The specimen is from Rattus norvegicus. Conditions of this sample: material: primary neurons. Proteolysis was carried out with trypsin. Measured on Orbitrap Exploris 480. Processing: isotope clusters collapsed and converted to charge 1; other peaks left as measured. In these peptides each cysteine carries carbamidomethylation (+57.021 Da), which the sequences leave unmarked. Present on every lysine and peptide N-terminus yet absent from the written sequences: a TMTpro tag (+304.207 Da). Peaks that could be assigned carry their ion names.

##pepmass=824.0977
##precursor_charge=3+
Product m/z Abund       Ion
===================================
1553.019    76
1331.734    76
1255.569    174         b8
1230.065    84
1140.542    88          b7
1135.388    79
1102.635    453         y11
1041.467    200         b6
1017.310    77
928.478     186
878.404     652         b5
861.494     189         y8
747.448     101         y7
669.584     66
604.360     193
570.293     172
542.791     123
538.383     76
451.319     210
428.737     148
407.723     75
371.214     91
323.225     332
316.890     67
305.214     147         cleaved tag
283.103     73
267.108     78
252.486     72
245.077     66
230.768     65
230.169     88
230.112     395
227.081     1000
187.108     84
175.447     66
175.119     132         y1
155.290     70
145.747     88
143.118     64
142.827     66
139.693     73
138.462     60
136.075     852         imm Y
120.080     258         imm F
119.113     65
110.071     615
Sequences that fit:
- EEADEYVDIGALNGVFVLGR: 90%
Modifications: only the fixed ones
Formula: C104[13C]7H173N25[15N]2O36
Calculated mass: 2469.2712 Da
Error: +0.0 ppm
Matched intensity: 38%
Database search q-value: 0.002
Source protein: ATP-citrate synthase (Acly, P16638)
Protein positions: 1045-1064